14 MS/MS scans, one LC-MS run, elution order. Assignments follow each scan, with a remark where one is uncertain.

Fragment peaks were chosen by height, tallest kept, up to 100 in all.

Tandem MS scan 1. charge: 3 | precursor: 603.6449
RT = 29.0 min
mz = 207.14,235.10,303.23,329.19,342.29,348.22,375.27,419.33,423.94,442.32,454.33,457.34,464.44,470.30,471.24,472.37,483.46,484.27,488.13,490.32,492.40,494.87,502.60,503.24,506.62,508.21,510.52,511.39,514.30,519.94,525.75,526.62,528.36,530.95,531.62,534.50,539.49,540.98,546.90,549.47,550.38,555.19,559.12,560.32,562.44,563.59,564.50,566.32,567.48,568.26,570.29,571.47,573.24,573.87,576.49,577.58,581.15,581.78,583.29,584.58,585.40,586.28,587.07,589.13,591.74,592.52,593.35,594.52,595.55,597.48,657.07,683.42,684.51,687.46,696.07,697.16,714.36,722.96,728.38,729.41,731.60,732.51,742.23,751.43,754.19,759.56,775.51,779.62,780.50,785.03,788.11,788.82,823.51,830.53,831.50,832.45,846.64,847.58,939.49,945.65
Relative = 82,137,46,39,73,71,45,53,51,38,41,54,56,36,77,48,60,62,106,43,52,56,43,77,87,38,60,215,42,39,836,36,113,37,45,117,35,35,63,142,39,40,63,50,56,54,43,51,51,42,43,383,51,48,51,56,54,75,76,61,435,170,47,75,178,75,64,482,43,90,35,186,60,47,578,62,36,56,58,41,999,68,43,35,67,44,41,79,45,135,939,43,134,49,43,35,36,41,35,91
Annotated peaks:
207.14	a2
235.10	b2
329.19	y3
348.22	b3
419.33	b4
457.34	y4
488.13	y12^3
525.75	y13^3
534.50	y9^2
549.47	y14^3
683.42	y6
684.51	y6 M+1
696.07	y11^2
731.60	y12^2
788.11	y13^2
823.51	y14^2
939.49	y8
Proposed peptides: {"YAIAWHQQQPEKGPR": "secure, 99%"}

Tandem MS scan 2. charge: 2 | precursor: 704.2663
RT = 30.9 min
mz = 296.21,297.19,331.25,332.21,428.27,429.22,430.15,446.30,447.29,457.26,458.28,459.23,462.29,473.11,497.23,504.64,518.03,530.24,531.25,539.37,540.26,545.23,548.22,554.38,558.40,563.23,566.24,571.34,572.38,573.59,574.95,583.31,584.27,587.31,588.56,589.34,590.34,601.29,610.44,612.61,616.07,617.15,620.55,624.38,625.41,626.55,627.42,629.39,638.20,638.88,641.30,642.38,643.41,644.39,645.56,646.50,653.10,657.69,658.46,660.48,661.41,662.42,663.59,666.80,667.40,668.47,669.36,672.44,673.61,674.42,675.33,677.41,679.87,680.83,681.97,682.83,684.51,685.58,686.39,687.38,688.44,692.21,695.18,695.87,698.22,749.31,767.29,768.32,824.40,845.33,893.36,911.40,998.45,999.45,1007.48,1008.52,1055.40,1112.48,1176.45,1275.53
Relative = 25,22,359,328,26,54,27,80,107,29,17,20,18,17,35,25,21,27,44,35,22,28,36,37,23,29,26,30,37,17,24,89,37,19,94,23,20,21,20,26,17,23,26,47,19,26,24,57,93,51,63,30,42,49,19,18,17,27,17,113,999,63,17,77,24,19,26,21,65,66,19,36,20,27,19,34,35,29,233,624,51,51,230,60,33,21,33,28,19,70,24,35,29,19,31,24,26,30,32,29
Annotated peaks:
296.21	y3
497.23	y6
545.23	b7-18
563.23	b7
566.24	y7-18
641.30	y8
642.38	y8 M+1
692.21	b8-18
695.18	precursor-18^2
698.22	y9
749.31	b9-18
767.29	b9
845.33	y10
893.36	b11-18
911.40	b11
998.45	b12
999.45	b12 M+1
1055.40	b13
1112.48	b14
1176.45	y14
1275.53	b15
Proposed peptides: {"GSSGGGC[+57.0215]FGGSSGGYGG": "probable, 90%"}

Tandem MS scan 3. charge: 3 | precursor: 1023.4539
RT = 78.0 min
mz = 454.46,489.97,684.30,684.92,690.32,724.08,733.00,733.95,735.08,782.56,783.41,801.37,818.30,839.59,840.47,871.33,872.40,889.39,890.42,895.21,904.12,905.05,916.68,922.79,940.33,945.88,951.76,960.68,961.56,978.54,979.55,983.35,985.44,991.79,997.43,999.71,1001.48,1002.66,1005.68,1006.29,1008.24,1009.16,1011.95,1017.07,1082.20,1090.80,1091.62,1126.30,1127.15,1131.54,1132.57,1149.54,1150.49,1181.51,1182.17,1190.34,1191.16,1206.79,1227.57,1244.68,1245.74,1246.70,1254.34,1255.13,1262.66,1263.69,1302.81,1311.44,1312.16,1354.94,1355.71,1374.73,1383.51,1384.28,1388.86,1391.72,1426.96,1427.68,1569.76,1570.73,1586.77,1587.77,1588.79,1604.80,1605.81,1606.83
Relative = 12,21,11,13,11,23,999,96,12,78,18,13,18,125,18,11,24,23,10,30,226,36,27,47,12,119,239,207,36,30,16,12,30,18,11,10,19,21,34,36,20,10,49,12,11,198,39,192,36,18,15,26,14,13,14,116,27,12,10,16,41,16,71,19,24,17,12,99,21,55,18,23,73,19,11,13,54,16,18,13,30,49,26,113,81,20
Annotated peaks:
489.97	y8^2
733.00	y12^2
782.56	y13^2
839.59	y14^2
872.40	b9-17
904.12	y15^2
945.88	y25-18^3
951.76	y16-18^2 or y25^3
960.68	y16^2
978.54	y8
979.55	y8 M+1
1090.80	y18^2
1126.30	y19^2
1149.54	b11
1150.49	b11 M+1
1190.34	y20^2
1254.34	y21^2
1262.66	b12
1263.69	b12 M+1
1311.44	y22^2
1383.51	y24^2
1586.77	b15-18
1587.77	b15-17
1588.79	b15-17 M+1
1604.80	b15
1605.81	b15 M+1
Proposed peptides: {"NTSGSN[+0.9840]QQAFLLENVPC[+57.0215]NN[+0.9840]ASC[+57.0215]EEARR": "outside chance, 30%", "NTSGSN[+0.9840]QQAFLLENVPC[+57.0215]N[+0.9840]NASC[+57.0215]EEARR": "outside chance, 15%", "NTSGSNQ[+0.9840]QAFLLENVPC[+57.0215]NN[+0.9840]ASC[+57.0215]EEARR": "outside chance, 15%", "NTSGSNQ[+0.9840]QAFLLENVPC[+57.0215]N[+0.9840]NASC[+57.0215]EEARR": "outside chance, 10%"}
Localization is not certain.

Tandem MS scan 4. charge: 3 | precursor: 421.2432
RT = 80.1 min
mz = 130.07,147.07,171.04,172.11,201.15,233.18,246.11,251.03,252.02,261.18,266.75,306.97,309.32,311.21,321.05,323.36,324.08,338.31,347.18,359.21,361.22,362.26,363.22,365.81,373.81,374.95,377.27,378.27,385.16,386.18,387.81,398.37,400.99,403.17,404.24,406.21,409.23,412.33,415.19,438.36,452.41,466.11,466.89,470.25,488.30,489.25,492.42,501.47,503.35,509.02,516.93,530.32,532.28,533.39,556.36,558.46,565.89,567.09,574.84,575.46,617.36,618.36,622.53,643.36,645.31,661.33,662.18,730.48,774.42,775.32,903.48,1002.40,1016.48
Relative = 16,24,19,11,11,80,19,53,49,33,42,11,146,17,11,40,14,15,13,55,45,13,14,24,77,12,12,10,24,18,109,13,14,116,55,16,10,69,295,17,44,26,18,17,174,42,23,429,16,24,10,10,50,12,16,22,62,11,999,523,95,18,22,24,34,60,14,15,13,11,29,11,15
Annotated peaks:
147.07	y1
233.18	a2
261.18	b2
266.75	b4^2
309.32	y5^2
323.36	b5^2
359.21	y3
365.81	y6^2
387.81	b6^2
415.19	precursor-18^3
452.41	b7^2
488.30	y4
489.25	y4 M+1
492.42	y8-18^2
501.47	y8^2
509.02	b8^2
532.28	b4
533.39	b4 M+1
558.46	b9^2
565.89	y9-18^2
574.84	y9^2
617.36	y5
618.36	y5 M+1
645.31	b5
903.48	b7
Proposed peptides: {"IFRDLEELVK": "secure, 99%"}

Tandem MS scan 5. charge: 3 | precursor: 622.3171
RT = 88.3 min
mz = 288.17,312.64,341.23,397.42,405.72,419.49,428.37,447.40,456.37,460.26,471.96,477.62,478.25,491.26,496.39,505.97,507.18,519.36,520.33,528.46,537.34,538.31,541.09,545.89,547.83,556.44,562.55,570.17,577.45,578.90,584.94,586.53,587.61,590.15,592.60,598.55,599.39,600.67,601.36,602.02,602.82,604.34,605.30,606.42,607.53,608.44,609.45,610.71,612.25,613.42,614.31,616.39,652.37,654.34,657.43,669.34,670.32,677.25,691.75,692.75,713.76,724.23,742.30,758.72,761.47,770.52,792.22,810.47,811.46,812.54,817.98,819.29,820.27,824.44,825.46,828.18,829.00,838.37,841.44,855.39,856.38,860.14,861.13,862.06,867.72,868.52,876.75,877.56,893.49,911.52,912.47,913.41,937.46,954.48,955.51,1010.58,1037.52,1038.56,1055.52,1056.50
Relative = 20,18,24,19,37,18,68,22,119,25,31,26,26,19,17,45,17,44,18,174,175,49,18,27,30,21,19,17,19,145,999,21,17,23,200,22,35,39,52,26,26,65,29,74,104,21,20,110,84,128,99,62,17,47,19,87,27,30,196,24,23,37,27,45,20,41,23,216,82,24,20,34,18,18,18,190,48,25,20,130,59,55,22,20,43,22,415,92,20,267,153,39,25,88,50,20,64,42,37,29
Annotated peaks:
341.23	y3
456.37	y8^2
528.46	b9^2
537.34	y5
538.31	y5 M+1
584.94	y15^3
612.25	b10-18^2
669.34	b6
670.32	b6 M+1
810.47	y7
811.46	y7 M+1
828.18	y14^2
838.37	b7-17
855.39	b7
856.38	b7 M+1
876.75	y15^2
911.52	y8
912.47	y8 M+1
954.48	b8
955.51	b8 M+1
1010.58	y9
1055.52	b9
1056.50	b9 M+1
Proposed peptides: {"IPN[+0.9840]NTQWVTWSPVGHK": "uncertain, 60%", "IPNN[+0.9840]TQWVTWSPVGHK": "outside chance, 30%", "IPNNTQ[+0.9840]WVTWSPVGHK": "outside chance, 5%"}
Localization is not certain.

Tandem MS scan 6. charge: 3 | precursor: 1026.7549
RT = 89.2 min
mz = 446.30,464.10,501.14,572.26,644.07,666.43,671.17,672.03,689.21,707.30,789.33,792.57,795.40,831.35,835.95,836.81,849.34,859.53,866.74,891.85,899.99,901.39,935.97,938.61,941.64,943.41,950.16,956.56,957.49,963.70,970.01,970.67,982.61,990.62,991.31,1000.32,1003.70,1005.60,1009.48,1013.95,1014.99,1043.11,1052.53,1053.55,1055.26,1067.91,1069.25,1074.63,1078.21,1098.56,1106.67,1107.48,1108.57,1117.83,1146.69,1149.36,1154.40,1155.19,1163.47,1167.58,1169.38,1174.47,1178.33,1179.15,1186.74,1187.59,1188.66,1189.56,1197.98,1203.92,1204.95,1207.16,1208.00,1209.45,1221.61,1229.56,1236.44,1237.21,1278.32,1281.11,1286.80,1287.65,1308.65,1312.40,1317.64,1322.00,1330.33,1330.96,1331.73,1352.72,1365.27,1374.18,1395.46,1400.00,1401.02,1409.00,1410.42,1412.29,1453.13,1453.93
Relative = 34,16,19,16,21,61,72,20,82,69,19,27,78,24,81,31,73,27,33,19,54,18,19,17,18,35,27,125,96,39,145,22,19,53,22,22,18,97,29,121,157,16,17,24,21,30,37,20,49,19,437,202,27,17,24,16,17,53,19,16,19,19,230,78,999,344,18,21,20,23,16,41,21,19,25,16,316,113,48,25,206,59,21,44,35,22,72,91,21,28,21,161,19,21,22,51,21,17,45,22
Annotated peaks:
446.30	y4
666.43	y6
689.21	b7-18
707.30	b7
792.57	y13^2
795.40	y7
835.95	y14^2
899.99	y15^2
956.56	y16^2
1009.48	y9-17
1013.95	y17^2
1078.21	y18^2
1106.67	y19^2
1178.33	y20-17^2
1186.74	y20^2
1207.16	b21^2
1236.44	y21^2
1286.80	y22^2
1330.33	y23^2
1352.72	b24^2
Proposed peptides: {"GN[+0.9840]C[+57.0215]SSTVC[+57.0215]GQDLQSHLC[+57.0215]M[+15.9949]C[+57.0215]AEGYALSR": "uncertain, 60%", "GNC[+57.0215]SSTVC[+57.0215]GQ[+0.9840]DLQSHLC[+57.0215]M[+15.9949]C[+57.0215]AEGYALSR": "outside chance, 15%"}
Localization is not certain.

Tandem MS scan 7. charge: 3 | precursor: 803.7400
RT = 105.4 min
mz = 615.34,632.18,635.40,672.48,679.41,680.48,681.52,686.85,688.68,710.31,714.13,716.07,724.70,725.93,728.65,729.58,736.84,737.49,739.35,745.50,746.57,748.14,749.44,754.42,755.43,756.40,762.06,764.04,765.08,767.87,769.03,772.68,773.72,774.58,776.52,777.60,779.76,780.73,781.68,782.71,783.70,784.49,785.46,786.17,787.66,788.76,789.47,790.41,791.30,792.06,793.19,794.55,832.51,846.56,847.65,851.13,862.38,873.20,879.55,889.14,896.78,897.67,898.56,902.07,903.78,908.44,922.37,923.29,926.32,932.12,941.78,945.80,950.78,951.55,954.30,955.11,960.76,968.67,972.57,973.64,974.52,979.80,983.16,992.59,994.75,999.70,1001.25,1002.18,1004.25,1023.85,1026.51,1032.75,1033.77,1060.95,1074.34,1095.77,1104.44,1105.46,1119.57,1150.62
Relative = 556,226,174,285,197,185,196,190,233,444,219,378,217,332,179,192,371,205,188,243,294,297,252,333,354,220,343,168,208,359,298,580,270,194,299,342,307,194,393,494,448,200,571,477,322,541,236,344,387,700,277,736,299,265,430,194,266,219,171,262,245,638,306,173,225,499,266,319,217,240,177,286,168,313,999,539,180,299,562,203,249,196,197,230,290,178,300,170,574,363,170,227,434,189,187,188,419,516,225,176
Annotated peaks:
615.34	b6
729.58	y13^2 or y7-17
746.57	y7
832.51	b15^2
847.65	y8
1004.25	y18^2
1033.77	y9
1105.46	y20^2
Proposed peptides: {"SLSN[+0.9840]VIAHEISHSWTGNLVTN[+0.9840]K": "favoured, 70%"}

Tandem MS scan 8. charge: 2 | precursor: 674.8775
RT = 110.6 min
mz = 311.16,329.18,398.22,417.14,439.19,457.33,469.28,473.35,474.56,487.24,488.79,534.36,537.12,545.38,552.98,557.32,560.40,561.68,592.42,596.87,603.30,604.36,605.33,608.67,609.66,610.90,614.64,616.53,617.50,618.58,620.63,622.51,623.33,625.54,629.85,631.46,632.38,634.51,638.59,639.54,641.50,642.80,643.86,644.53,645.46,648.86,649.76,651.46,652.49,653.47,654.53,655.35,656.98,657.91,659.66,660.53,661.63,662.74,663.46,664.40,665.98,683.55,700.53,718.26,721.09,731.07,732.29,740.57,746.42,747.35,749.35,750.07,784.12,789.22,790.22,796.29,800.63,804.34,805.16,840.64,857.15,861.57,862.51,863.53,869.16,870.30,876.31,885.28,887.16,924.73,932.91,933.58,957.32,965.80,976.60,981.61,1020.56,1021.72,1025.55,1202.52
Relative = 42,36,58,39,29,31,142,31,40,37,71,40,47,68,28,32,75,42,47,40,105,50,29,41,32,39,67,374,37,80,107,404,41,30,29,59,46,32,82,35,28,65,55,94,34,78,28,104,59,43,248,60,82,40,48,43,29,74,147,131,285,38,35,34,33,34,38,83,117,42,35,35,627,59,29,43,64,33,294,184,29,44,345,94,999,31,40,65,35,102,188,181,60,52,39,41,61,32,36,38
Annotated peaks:
311.16	b3-18
329.18	b3
398.22	b4-18
469.28	b5-18
487.24	b5
545.38	y5
665.98	precursor-18^2
804.34	b8
862.51	y8
863.53	y8 M+1
933.58	y9
1020.56	y10
1021.72	y10 M+1
1202.52	b12
Proposed peptides: {"[+43.0058]-LTASAPGYLAITK": "uncertain, 40%"}

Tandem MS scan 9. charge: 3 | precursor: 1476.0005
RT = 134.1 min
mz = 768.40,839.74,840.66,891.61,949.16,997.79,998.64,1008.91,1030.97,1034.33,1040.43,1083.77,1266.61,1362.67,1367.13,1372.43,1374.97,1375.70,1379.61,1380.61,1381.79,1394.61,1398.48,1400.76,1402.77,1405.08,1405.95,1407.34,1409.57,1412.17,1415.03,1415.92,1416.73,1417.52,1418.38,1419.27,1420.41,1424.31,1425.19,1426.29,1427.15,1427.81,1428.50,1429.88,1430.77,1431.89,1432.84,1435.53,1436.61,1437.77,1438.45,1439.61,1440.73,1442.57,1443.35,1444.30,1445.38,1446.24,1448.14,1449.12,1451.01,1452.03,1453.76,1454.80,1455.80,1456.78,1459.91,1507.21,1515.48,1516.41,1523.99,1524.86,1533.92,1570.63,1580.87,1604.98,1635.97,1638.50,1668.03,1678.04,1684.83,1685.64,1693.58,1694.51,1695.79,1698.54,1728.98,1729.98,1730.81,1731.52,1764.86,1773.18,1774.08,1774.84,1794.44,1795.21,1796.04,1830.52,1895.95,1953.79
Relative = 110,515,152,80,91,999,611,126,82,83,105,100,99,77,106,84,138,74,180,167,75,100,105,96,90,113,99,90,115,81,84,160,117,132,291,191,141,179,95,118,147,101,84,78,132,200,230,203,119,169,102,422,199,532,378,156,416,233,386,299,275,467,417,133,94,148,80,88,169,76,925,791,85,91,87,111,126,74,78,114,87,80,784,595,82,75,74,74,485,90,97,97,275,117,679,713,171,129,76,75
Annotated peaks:
768.40	y14^2
1034.33	y19^2
1040.43	b8
1266.61	b10
1362.67	b11-17
1379.61	b11
1380.61	b11 M+1
1409.57	y37^3
1427.15	y26^2
1438.45	y13 or y38^3
1523.99	y28^2
1580.87	y29^2
1693.58	y31^2
1695.79	y15
1774.08	y32^2
1830.52	y33^2
1895.95	y34^2
Proposed peptides: {"ISC[+57.0215]QFMLC[+57.0215]PELPPNC[+57.0215]IEAVVVADSC[+57.0215]PQC[+57.0215]GQ[+0.9840]VGC[+57.0215]VHAGHK": "uncertain, 40%", "ISC[+57.0215]QFMLC[+57.0215]PELPPNC[+57.0215]IEAVVVADSC[+57.0215]PQ[+0.9840]C[+57.0215]GQVGC[+57.0215]VHAGHK": "outside chance, 30%", "ISC[+57.0215]QFMLC[+57.0215]PELPPN[+0.9840]C[+57.0215]IEAVVVADSC[+57.0215]PQC[+57.0215]GQVGC[+57.0215]VHAGHK": "outside chance, 10%", "ISC[+57.0215]QFMLC[+57.0215]PELPPNC[+57.0215]IEAVVVADSC[+57.0215]PQC[+57.0215]GQVGC[+57.0215]VHAGHK via the M+1 peak": "outside chance, 5%"}

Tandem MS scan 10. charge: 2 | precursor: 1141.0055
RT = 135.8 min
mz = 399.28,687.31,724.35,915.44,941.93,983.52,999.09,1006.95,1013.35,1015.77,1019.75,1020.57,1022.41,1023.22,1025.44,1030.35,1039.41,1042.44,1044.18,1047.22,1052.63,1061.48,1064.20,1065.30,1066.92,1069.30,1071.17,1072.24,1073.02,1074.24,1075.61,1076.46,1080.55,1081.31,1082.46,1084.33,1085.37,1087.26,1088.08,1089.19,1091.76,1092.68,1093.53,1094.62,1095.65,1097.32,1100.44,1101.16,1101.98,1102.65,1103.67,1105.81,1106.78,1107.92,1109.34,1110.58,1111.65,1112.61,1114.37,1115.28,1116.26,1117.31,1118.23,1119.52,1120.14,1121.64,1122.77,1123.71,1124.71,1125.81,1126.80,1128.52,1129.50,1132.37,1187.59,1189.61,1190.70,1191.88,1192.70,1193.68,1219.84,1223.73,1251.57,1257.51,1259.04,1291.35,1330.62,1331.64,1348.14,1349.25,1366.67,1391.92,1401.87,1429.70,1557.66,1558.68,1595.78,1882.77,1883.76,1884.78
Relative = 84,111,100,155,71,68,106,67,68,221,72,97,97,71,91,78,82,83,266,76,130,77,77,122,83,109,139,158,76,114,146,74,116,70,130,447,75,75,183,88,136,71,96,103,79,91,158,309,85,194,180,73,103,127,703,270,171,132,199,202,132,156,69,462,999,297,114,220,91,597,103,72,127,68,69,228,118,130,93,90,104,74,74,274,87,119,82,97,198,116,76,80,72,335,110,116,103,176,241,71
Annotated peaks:
399.28	b3
687.31	y5
724.35	b6
915.44	y7
941.93	y15^2
1013.35	y8-17
1015.77	y16^2
1030.35	y8
1084.33	y17^2
1119.52	b9-18
1223.73	a10
1251.57	b10
1330.62	y10
1366.67	b11
1557.66	y12
1558.68	y12 M+1
1882.77	y15
1883.76	y15 M+1
Proposed peptides: {"[+43.0058]-AHFPLDVQWNDLDYM[+15.9949]DSR": "outside chance, 35%"}

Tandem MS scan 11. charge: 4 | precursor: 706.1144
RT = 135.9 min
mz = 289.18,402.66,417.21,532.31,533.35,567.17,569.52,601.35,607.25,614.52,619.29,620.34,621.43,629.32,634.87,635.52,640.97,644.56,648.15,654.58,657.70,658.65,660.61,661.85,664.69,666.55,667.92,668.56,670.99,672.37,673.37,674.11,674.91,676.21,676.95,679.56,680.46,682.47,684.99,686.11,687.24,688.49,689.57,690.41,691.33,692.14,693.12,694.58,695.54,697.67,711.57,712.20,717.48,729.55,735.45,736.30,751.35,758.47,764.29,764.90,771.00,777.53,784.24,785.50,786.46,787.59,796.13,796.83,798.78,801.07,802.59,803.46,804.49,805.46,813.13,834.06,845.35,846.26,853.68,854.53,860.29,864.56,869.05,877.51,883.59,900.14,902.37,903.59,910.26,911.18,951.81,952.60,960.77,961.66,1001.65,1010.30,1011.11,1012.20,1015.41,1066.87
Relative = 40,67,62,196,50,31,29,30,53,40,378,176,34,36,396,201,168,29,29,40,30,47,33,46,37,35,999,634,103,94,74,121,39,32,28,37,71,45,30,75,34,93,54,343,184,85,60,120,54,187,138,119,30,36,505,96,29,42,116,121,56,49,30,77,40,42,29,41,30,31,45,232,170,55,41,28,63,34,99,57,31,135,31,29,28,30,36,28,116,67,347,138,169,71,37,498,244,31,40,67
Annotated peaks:
289.18	y3
417.21	y4
532.31	y5
533.35	y5 M+1
619.29	y6
620.34	y6 M+1
640.97	y18^3 or b17^3
672.37	b6
690.41	y7
691.33	y7 M+1
711.57	b19^3 or y20-18^3
735.45	b20^3
764.29	b21^3
803.46	y8
853.68	b15^2
910.26	b16^2
951.81	b17-18^2 or y18-18^2
960.77	y18^2 or b17^2
1010.30	b18^2
Proposed peptides: {"SLDREAETIKNGIYN[+0.9840]ITVLASDQGGR": "uncertain, 50%", "SLDREAETIKN[+0.9840]GIYNITVLASDQGGR": "outside chance, 35%"}
Localization is not certain.

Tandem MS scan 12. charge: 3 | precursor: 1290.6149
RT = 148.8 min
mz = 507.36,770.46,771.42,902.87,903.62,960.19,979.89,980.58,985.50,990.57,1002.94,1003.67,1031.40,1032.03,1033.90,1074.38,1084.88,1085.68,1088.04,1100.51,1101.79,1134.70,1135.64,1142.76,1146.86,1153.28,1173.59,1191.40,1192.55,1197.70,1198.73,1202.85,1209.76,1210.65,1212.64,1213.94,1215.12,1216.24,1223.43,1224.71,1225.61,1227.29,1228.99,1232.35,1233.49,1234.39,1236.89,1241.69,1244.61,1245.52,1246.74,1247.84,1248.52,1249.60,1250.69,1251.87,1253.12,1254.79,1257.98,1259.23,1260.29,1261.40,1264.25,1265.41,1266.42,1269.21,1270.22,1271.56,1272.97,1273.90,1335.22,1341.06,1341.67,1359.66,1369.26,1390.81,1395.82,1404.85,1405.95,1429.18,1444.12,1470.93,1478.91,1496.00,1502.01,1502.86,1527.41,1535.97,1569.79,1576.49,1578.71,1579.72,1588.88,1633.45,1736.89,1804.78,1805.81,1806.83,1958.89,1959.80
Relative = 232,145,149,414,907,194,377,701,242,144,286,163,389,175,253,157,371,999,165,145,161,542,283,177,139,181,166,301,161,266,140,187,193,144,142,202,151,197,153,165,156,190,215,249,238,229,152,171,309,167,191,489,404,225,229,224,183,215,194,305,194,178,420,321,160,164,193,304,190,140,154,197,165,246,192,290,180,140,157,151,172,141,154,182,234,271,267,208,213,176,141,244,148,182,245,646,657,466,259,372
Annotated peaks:
507.36	y4
985.50	b9
990.57	y9
1033.90	b19^2
1100.51	b10
1134.70	y11
1135.64	y11 M+1
1146.86	b21^2
1232.35	b23^2
1247.84	y12
1335.22	y25^2
1390.81	y13-17
1478.91	y28^2
1578.71	y15
1588.88	b15
1804.78	y17
1805.81	y17 M+1
Proposed peptides: {"YKVPAEILAN[+0.9840]TSDNAGFC[+57.0215]IPEGNC[+57.0215]LGSGVLN[+0.9840]VSIC[+57.0215]K": "uncertain, 55%", "YKVPAEILANTSDN[+0.9840]AGFC[+57.0215]IPEGNC[+57.0215]LGSGVLN[+0.9840]VSIC[+57.0215]K": "outside chance, 20%", "YKVPAEILANTSDNAGFC[+57.0215]IPEGN[+0.9840]C[+57.0215]LGSGVLN[+0.9840]VSIC[+57.0215]K": "outside chance, 5%"}
Localization is not certain.

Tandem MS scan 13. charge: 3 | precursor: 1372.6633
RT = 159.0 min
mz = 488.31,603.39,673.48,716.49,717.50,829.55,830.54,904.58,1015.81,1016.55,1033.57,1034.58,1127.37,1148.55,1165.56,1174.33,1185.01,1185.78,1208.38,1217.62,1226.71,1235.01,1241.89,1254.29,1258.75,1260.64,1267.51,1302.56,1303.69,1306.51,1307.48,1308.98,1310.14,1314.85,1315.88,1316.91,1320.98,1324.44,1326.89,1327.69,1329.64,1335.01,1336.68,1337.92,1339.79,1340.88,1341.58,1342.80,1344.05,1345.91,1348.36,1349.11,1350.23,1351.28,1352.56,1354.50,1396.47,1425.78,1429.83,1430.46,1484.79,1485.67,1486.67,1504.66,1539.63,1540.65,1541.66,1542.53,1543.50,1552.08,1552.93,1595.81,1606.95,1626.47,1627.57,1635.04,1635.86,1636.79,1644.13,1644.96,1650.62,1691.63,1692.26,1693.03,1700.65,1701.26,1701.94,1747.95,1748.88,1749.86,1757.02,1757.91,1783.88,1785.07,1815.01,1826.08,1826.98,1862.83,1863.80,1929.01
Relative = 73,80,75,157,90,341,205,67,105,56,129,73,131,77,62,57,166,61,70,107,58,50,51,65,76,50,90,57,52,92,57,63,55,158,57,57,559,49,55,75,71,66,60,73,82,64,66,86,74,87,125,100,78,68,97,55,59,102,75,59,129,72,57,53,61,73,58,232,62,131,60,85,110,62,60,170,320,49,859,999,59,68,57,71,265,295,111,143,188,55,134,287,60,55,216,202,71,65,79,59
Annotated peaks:
488.31	y4
603.39	y5 or b6
716.49	y6 or b7
829.55	b8
830.54	b8 M+1
904.58	y8
1016.55	y9-17
1033.57	y9
1034.58	y9 M+1
1127.37	b20^2
1148.55	y10
1185.01	b21^2
1217.62	y31^3
1267.51	y21^2
1306.51	b23^2
1320.98	y34^3
1484.79	b26^2
1504.66	y13
1542.53	b27^2
1552.08	y26^2
1595.81	y27^2
1606.95	b28^2
1644.13	y28^2
1700.65	y29^2 or b30^2
1815.01	b32^2
1826.08	y31^2
Proposed peptides: {"GVPVLHLIPSPFPEVWHTMDDN[+0.9840]EENLDESTIDNLNK": "uncertain, 60%"}

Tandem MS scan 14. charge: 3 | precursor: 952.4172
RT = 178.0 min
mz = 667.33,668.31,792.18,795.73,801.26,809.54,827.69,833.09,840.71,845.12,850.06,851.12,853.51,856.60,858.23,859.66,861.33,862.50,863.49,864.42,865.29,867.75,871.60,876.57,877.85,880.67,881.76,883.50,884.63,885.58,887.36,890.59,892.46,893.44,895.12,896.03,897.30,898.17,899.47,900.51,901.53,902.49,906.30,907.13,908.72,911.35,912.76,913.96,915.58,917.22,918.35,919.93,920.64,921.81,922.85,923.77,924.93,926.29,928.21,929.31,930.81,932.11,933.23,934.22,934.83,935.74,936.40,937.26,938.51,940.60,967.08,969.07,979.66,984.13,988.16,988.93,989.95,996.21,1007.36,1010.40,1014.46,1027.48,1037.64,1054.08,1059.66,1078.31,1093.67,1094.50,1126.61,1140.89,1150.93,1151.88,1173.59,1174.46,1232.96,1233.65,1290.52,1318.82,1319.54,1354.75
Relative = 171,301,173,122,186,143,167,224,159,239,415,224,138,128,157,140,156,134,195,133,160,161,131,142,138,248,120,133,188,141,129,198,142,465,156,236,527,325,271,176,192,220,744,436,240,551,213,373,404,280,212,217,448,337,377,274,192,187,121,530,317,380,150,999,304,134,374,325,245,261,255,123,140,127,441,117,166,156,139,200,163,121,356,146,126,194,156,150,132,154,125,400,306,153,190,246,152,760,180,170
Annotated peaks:
850.06	y13^2
897.30	y7
898.17	y7 M+1
906.30	y14^2
988.16	y15^2
1010.40	y8
1037.64	y16^2
1151.88	y18^2
1173.59	y9
1174.46	y9 M+1
1290.52	y20^2 or b21^2
1354.75	y22^2
Proposed peptides: {"FAGN[+0.9840]YDLVYLHC[+57.0215]EVYLC[+57.0215]DTMNEK": "outside chance, 35%", "FAGNYDLVYLHC[+57.0215]EVYLC[+57.0215]DTMN[+0.9840]EK": "outside chance, 20%"}
Localization is not certain.

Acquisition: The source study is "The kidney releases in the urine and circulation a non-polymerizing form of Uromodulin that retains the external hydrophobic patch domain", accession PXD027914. Sample origin: Homo sapiens. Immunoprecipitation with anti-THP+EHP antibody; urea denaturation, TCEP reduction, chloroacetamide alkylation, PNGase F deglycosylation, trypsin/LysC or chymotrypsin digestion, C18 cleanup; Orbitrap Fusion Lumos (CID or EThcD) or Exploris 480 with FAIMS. The sample: method: Orbitrap Fusion Lumos, trypsin digest, CID. The proteins were cleaved with trypsin. Fragment ions were generated by CID. The fragment scans are low resolution (about ±0.5 m/z).